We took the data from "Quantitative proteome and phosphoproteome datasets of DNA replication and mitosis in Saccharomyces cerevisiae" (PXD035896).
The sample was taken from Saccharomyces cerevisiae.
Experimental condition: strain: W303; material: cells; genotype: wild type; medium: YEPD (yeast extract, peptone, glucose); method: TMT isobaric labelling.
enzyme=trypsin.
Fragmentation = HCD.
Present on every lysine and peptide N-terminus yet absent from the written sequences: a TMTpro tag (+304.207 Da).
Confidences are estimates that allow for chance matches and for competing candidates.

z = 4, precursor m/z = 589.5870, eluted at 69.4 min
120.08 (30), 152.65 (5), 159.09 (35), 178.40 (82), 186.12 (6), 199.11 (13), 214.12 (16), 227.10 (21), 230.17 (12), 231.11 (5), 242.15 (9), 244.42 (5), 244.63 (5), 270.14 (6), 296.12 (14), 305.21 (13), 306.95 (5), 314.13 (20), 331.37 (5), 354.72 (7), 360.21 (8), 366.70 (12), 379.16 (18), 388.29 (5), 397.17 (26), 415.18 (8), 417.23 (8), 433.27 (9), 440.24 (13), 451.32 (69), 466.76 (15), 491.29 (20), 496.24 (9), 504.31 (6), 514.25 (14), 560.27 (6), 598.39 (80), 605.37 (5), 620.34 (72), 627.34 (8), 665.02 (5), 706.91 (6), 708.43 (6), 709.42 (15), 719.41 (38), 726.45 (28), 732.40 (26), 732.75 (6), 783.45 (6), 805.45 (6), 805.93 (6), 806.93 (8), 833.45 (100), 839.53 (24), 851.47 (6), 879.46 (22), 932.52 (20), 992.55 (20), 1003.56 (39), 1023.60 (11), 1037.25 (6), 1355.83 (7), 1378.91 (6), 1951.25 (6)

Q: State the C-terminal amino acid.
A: K = lysine.

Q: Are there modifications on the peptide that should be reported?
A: The answer is no.

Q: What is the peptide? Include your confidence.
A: {"WEVNVAPESTVLQFK": 0.99}

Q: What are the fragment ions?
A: y1 = 451.32, y2 = 598.39, y3 = 726.45, y4 = 839.53, b1 = 491.29, b2 = 620.34, b3 = 719.41, b4 = 833.45, b5 = 932.52, b6 = 1003.56, y3-H2O = 708.43, y3-NH3 = 709.42, a4 = 805.45, int. VN-CO = 186.12, int. PE-CO = 199.11, int. VN = 214.12, int. PE = 227.10, int. LQ = 242.15, int. PES-H2O = 296.12, int. PES = 314.13, int. PEST = 415.18, int. PESTV = 514.25, int. PESTVL = 627.34, F immonium = 120.08, W immonium = 159.09, cleaved tag = 305.21